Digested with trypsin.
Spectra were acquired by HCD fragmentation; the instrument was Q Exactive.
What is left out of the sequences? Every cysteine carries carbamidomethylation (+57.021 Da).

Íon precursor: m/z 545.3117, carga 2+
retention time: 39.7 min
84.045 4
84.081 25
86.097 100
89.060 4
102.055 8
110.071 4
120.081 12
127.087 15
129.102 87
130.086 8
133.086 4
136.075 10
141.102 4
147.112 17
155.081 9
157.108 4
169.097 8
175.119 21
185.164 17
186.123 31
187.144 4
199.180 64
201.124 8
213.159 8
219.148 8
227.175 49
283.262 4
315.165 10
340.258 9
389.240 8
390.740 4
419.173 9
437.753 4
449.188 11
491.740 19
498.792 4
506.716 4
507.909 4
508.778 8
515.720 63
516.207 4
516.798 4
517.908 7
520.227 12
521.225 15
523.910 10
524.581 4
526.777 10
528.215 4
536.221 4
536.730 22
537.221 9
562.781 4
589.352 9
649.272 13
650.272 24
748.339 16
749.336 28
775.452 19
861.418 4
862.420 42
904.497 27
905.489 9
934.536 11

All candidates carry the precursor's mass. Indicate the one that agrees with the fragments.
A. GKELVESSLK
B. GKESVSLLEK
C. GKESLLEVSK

Option B. b and y ions that find a matching peak: 6 for A, 8 for B and 6 for C.

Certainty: very high, 99%
Labelled peaks: 84.045 is immonium E-18, 84.081 is immonium K-17, 86.097 is immonium L/I, 102.055 is immonium E, 129.102 is y1-18, 130.086 is y1-17, 147.112 is y1, 169.097 is b2-17, 186.123 is b2, 315.165 is b3, 389.240 is y3, 516.798 is y9^2+, 589.352 is y5, 775.452 is y7, 904.497 is y8
Probably co-isolated: LIIVEGCQR/2 at m/z 544.30, with 175.119 is y1, 227.175 is b2, 340.258 is b3, 520.227 is y4, 649.272 is y5, 748.339 is y6, 861.418 is y7